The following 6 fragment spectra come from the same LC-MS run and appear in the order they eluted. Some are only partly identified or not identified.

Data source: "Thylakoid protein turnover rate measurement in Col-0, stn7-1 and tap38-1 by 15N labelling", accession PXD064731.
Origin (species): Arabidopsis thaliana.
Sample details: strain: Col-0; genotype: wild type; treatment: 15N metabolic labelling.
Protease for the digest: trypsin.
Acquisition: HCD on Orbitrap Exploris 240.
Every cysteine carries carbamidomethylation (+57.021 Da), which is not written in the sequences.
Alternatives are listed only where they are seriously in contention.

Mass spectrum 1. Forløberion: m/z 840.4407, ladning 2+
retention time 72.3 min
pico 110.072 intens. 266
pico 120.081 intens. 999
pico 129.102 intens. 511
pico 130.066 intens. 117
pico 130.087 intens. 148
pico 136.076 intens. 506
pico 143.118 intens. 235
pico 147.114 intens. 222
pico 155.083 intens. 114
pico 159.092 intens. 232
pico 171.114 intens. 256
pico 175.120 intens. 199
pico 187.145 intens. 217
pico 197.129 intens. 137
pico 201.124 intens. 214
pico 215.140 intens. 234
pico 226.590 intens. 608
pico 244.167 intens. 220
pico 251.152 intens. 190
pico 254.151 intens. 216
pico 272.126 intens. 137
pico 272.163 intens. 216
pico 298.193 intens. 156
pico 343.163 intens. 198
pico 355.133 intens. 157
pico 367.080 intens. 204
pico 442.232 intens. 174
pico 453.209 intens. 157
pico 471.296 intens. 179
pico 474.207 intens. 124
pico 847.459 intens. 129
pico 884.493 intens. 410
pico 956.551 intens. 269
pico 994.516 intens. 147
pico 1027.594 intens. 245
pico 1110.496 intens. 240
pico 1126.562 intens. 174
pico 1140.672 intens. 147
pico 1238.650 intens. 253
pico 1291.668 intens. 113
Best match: N[Deamidated]GVAVIMFTSGSTGLPK (0.90)
Chemical formula: C74H122N18O24S; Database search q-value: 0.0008; Measured neutral mass: 1678.867 Da
Marked peaks:
pico 110.072 intens. 266 [unassigned]
pico 120.081 intens. 999 [F immonium]
pico 129.102 intens. 511 [y1-H2O]
pico 130.066 intens. 117 [unassigned]
pico 130.087 intens. 148 [y1-NH3]
pico 136.076 intens. 506 [unassigned]
pico 143.118 intens. 235 [unassigned]
pico 147.114 intens. 222 [y1]
pico 155.083 intens. 114 [unassigned]
pico 159.092 intens. 232 [unassigned]
pico 171.114 intens. 256 [unassigned]
pico 175.120 intens. 199 [unassigned]
pico 187.145 intens. 217 [unassigned]
pico 197.129 intens. 137 [unassigned]
pico 201.124 intens. 214 [unassigned]
pico 215.140 intens. 234 [unassigned]
pico 226.590 intens. 608 [unassigned]
pico 244.167 intens. 220 [y2]
pico 251.152 intens. 190 [unassigned]
pico 254.151 intens. 216 [int. TGL-H2O]
pico 272.126 intens. 137 [b3]
pico 272.163 intens. 216 [int. TGL]
pico 298.193 intens. 156 [unassigned]
pico 343.163 intens. 198 [b4]
pico 355.133 intens. 157 [unassigned]
pico 367.080 intens. 204 [unassigned]
pico 442.232 intens. 174 [b5]
pico 453.209 intens. 157 [unassigned]
pico 471.296 intens. 179 [unassigned]
pico 474.207 intens. 124 [unassigned]
pico 847.459 intens. 129 [y9]
pico 884.493 intens. 410 [unassigned]
pico 956.551 intens. 269 [unassigned]
pico 994.516 intens. 147 [unassigned]
pico 1027.594 intens. 245 [unassigned]
pico 1110.496 intens. 240 [unassigned]
pico 1126.562 intens. 174 [unassigned]
pico 1140.672 intens. 147 [unassigned]
pico 1238.650 intens. 253 [y12]
pico 1291.668 intens. 113 [unassigned]

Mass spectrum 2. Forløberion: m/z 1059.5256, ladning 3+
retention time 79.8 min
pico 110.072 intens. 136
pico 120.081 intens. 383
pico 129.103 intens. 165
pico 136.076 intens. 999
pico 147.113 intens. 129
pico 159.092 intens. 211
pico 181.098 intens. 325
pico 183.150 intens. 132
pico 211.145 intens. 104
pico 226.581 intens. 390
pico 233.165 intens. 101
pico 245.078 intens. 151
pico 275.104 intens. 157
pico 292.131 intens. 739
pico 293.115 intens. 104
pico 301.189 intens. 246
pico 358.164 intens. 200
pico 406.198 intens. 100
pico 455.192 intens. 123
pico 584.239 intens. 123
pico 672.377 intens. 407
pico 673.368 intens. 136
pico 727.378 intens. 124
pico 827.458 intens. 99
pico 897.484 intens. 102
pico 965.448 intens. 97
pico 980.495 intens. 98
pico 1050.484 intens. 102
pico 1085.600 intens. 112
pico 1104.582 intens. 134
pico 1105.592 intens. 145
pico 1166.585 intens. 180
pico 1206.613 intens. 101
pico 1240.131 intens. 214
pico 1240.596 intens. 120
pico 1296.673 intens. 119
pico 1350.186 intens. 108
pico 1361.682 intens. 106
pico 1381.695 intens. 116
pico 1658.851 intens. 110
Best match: YQYELFSGDITSIDSEELGKDIPLWEK picked at isotope +1 (0.90)
Chemical formula: C145H215N31O49; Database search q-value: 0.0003; Measured neutral mass: 3175.555 Da (M+1 peak)
Marked peaks:
pico 110.072 intens. 136 [unassigned]
pico 120.081 intens. 383 [F immonium]
pico 129.103 intens. 165 [y1-H2O]
pico 136.076 intens. 999 [Y immonium]
pico 147.113 intens. 129 [y1]
pico 159.092 intens. 211 [W immonium]
pico 181.098 intens. 325 [unassigned]
pico 183.150 intens. 132 [int. IP-CO]
pico 211.145 intens. 104 [int. IP]
pico 226.581 intens. 390 [unassigned]
pico 233.165 intens. 101 [unassigned]
pico 245.078 intens. 151 [unassigned]
pico 275.104 intens. 157 [b2-NH3]
pico 292.131 intens. 739 [b2]
pico 293.115 intens. 104 [int. YE]
pico 301.189 intens. 246 [unassigned]
pico 358.164 intens. 200 [unassigned]
pico 406.198 intens. 100 [int. YEL]
pico 455.192 intens. 123 [b3]
pico 584.239 intens. 123 [b4]
pico 672.377 intens. 407 [y5]
pico 673.368 intens. 136 [unassigned]
pico 727.378 intens. 124 [unassigned]
pico 827.458 intens. 99 [unassigned]
pico 897.484 intens. 102 [unassigned]
pico 965.448 intens. 97 [unassigned]
pico 980.495 intens. 98 [y17++]
pico 1050.484 intens. 102 [unassigned]
pico 1085.600 intens. 112 [y9]
pico 1104.582 intens. 134 [unassigned]
pico 1105.592 intens. 145 [unassigned]
pico 1166.585 intens. 180 [y21++]
pico 1206.613 intens. 101 [unassigned]
pico 1240.131 intens. 214 [y22++]
pico 1240.596 intens. 120 [unassigned]
pico 1296.673 intens. 119 [y23++]
pico 1350.186 intens. 108 [unassigned]
pico 1361.682 intens. 106 [unassigned]
pico 1381.695 intens. 116 [unassigned]
pico 1658.851 intens. 110 [y14]

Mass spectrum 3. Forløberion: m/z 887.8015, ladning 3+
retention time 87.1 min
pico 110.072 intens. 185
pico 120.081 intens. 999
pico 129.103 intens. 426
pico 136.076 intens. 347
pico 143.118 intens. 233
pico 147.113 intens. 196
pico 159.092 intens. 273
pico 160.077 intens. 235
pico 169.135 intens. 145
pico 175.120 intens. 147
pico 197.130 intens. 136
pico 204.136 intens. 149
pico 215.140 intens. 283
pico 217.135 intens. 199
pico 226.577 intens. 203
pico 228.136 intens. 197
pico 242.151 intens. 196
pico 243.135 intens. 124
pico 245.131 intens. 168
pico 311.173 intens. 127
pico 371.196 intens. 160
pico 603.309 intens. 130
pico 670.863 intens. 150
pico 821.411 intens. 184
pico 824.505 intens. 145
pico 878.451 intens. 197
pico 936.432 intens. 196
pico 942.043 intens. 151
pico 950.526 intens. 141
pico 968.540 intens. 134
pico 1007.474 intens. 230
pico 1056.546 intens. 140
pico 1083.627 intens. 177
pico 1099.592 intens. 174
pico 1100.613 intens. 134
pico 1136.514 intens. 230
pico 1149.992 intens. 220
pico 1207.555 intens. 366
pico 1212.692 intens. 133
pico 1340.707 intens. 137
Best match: RQLVDIVGSMLQIAEADSLEESTR picked at isotope +1 (0.90)
Chemical formula: C111H190N32O41S; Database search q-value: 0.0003; Measured neutral mass: 2660.383 Da (M+1 peak)
Marked peaks:
pico 110.072 intens. 185 [unassigned]
pico 120.081 intens. 999 [unassigned]
pico 129.103 intens. 426 [unassigned]
pico 136.076 intens. 347 [unassigned]
pico 143.118 intens. 233 [unassigned]
pico 147.113 intens. 196 [unassigned]
pico 159.092 intens. 273 [unassigned]
pico 160.077 intens. 235 [unassigned]
pico 169.135 intens. 145 [unassigned]
pico 175.120 intens. 147 [y1]
pico 197.130 intens. 136 [unassigned]
pico 204.136 intens. 149 [unassigned]
pico 215.140 intens. 283 [unassigned]
pico 217.135 intens. 199 [unassigned]
pico 226.577 intens. 203 [unassigned]
pico 228.136 intens. 197 [unassigned]
pico 242.151 intens. 196 [unassigned]
pico 243.135 intens. 124 [unassigned]
pico 245.131 intens. 168 [unassigned]
pico 311.173 intens. 127 [unassigned]
pico 371.196 intens. 160 [unassigned]
pico 603.309 intens. 130 [unassigned]
pico 670.863 intens. 150 [b12++]
pico 821.411 intens. 184 [y7]
pico 824.505 intens. 145 [b7]
pico 878.451 intens. 197 [unassigned]
pico 936.432 intens. 196 [y8]
pico 942.043 intens. 151 [unassigned]
pico 950.526 intens. 141 [unassigned]
pico 968.540 intens. 134 [b9]
pico 1007.474 intens. 230 [y9]
pico 1056.546 intens. 140 [unassigned]
pico 1083.627 intens. 177 [unassigned]
pico 1099.592 intens. 174 [b10]
pico 1100.613 intens. 134 [unassigned]
pico 1136.514 intens. 230 [y10]
pico 1149.992 intens. 220 [unassigned]
pico 1207.555 intens. 366 [y11]
pico 1212.692 intens. 133 [b11]
pico 1340.707 intens. 137 [unassigned]

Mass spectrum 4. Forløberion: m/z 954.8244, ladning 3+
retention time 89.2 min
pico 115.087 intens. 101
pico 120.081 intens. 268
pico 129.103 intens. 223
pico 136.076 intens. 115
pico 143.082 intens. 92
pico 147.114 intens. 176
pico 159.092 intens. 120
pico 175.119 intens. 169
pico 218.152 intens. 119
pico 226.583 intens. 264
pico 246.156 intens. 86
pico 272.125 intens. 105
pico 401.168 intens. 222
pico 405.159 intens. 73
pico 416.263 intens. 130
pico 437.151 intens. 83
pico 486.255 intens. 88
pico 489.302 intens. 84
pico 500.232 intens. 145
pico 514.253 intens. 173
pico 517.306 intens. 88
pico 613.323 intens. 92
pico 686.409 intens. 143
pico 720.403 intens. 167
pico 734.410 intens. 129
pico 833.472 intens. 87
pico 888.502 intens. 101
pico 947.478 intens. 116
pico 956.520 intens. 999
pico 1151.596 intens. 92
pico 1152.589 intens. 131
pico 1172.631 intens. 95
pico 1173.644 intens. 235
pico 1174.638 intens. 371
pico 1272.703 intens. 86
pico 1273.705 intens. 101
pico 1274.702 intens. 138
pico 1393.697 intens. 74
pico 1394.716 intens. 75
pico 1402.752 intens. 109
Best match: AAEEIIFGDSEVTTGAVGDLQQ[Deamidated]ITGLAR (0.40); AAEEIIFGDSEVTTGAVGDLQ[Deamidated]QITGLAR (0.35); AAEEIIFGDSEVTTGAVGDLQQITGLAR picked at isotope +1 (0.10); something unlisted (0.15)
Measured neutral mass: 2861.451 Da
Marked peaks for the first candidate:
pico 115.087 intens. 101 [a2]
pico 120.081 intens. 268 [F immonium]
pico 129.103 intens. 223 [unassigned]
pico 136.076 intens. 115 [unassigned]
pico 143.082 intens. 92 [b2]
pico 147.114 intens. 176 [unassigned]
pico 159.092 intens. 120 [unassigned]
pico 175.119 intens. 169 [y1]
pico 218.152 intens. 119 [unassigned]
pico 226.583 intens. 264 [unassigned]
pico 246.156 intens. 86 [y2]
pico 272.125 intens. 105 [b3]
pico 401.168 intens. 222 [b4]
pico 405.159 intens. 73 [unassigned]
pico 416.263 intens. 130 [y4]
pico 437.151 intens. 83 [unassigned]
pico 486.255 intens. 88 [a5]
pico 489.302 intens. 84 [unassigned]
pico 500.232 intens. 145 [unassigned]
pico 514.253 intens. 173 [b5]
pico 517.306 intens. 88 [y5]
pico 613.323 intens. 92 [unassigned]
pico 686.409 intens. 143 [unassigned]
pico 720.403 intens. 167 [unassigned]
pico 734.410 intens. 129 [unassigned]
pico 833.472 intens. 87 [unassigned]
pico 888.502 intens. 101 [unassigned]
pico 947.478 intens. 116 [unassigned]
pico 956.520 intens. 999 [unassigned]
pico 1151.596 intens. 92 [unassigned]
pico 1152.589 intens. 131 [unassigned]
pico 1172.631 intens. 95 [y11]
pico 1173.644 intens. 235 [unassigned]
pico 1174.638 intens. 371 [unassigned]
pico 1272.703 intens. 86 [unassigned]
pico 1273.705 intens. 101 [unassigned]
pico 1274.702 intens. 138 [unassigned]
pico 1393.697 intens. 74 [unassigned]
pico 1394.716 intens. 75 [unassigned]
pico 1402.752 intens. 109 [unassigned]

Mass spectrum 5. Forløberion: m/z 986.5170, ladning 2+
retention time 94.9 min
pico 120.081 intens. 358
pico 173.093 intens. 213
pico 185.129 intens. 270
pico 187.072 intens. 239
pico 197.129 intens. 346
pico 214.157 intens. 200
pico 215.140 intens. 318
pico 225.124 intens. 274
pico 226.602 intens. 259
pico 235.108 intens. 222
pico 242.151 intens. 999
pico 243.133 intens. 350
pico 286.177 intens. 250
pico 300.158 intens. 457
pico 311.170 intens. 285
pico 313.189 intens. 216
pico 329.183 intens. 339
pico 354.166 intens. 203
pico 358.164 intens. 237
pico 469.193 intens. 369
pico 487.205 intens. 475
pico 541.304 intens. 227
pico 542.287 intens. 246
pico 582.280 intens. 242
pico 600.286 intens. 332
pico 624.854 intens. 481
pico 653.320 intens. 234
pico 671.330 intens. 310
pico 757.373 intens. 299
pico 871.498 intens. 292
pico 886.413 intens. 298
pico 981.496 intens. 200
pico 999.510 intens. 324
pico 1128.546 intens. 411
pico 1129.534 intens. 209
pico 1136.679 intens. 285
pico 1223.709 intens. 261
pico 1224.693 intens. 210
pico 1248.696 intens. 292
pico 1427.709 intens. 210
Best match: Q[Deamidated]LEDIASQLELGEIQLAT (0.90)
Chemical formula: C85H142N20O33; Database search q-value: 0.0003; Measured neutral mass: 1971.019 Da
Marked peaks:
pico 120.081 intens. 358 [unassigned]
pico 173.093 intens. 213 [y2-H2O]
pico 185.129 intens. 270 [int. IA]
pico 187.072 intens. 239 [int. GE]
pico 197.129 intens. 346 [unassigned]
pico 214.157 intens. 200 [int. QL-CO]
pico 215.140 intens. 318 [a2]
pico 225.124 intens. 274 [b2-H2O]
pico 226.602 intens. 259 [unassigned]
pico 235.108 intens. 222 [unassigned]
pico 242.151 intens. 999 [int. QL]
pico 243.133 intens. 350 [b2]
pico 286.177 intens. 250 [y3-H2O]
pico 300.158 intens. 457 [int. DIA]
pico 311.170 intens. 285 [int. SQL-H2O]
pico 313.189 intens. 216 [int. QLA]
pico 329.183 intens. 339 [int. SQL]
pico 354.166 intens. 203 [b3-H2O]
pico 358.164 intens. 237 [int. LED]
pico 469.193 intens. 369 [b4-H2O]
pico 487.205 intens. 475 [b4]
pico 541.304 intens. 227 [unassigned]
pico 542.287 intens. 246 [unassigned]
pico 582.280 intens. 242 [b5-H2O]
pico 600.286 intens. 332 [b5]
pico 624.854 intens. 481 [unassigned]
pico 653.320 intens. 234 [b6-H2O]
pico 671.330 intens. 310 [b6]
pico 757.373 intens. 299 [unassigned]
pico 871.498 intens. 292 [unassigned]
pico 886.413 intens. 298 [b8]
pico 981.496 intens. 200 [b9-H2O]
pico 999.510 intens. 324 [b9]
pico 1128.546 intens. 411 [b10]
pico 1129.534 intens. 209 [unassigned]
pico 1136.679 intens. 285 [unassigned]
pico 1223.709 intens. 261 [unassigned]
pico 1224.693 intens. 210 [unassigned]
pico 1248.696 intens. 292 [unassigned]
pico 1427.709 intens. 210 [b13]

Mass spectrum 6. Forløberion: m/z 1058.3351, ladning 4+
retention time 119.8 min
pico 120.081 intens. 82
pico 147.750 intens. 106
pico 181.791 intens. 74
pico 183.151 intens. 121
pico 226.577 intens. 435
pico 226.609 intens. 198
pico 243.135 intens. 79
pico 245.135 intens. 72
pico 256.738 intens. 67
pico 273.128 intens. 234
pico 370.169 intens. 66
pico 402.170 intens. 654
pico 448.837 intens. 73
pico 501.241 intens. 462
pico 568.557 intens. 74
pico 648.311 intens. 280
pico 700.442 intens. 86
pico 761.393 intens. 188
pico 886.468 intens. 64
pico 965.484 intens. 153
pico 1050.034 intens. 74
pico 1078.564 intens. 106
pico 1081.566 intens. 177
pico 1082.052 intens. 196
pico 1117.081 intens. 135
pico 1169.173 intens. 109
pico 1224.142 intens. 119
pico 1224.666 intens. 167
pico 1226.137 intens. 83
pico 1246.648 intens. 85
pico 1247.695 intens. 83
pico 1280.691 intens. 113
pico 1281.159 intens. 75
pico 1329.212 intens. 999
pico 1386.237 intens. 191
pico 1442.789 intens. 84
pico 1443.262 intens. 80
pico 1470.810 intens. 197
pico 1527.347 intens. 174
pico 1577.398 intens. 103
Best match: [Formyl]-MIEVFLFGIVLGLIPITLAGLFVTAYLQYRRGDQLDF (0.40); something unlisted (0.60)
Measured neutral mass: 4229.311 Da
Marked peaks:
pico 120.081 intens. 82 [F immonium]
pico 147.750 intens. 106 [unassigned]
pico 181.791 intens. 74 [unassigned]
pico 183.151 intens. 121 [unassigned]
pico 226.577 intens. 435 [unassigned]
pico 226.609 intens. 198 [unassigned]
pico 243.135 intens. 79 [int. IE]
pico 245.135 intens. 72 [a2]
pico 256.738 intens. 67 [unassigned]
pico 273.128 intens. 234 [b2]
pico 370.169 intens. 66 [unassigned]
pico 402.170 intens. 654 [b3]
pico 448.837 intens. 73 [unassigned]
pico 501.241 intens. 462 [b4]
pico 568.557 intens. 74 [unassigned]
pico 648.311 intens. 280 [b5]
pico 700.442 intens. 86 [unassigned]
pico 761.393 intens. 188 [b6]
pico 886.468 intens. 64 [y23+++]
pico 965.484 intens. 153 [b8]
pico 1050.034 intens. 74 [unassigned]
pico 1078.564 intens. 106 [b9]
pico 1081.566 intens. 177 [y18++]
pico 1082.052 intens. 196 [unassigned]
pico 1117.081 intens. 135 [y19++]
pico 1169.173 intens. 109 [unassigned]
pico 1224.142 intens. 119 [y21++]
pico 1224.666 intens. 167 [unassigned]
pico 1226.137 intens. 83 [unassigned]
pico 1246.648 intens. 85 [unassigned]
pico 1247.695 intens. 83 [unassigned]
pico 1280.691 intens. 113 [y22++]
pico 1281.159 intens. 75 [unassigned]
pico 1329.212 intens. 999 [y23++]
pico 1386.237 intens. 191 [unassigned]
pico 1442.789 intens. 84 [unassigned]
pico 1443.262 intens. 80 [unassigned]
pico 1470.810 intens. 197 [y26++]
pico 1527.347 intens. 174 [y27++]
pico 1577.398 intens. 103 [unassigned]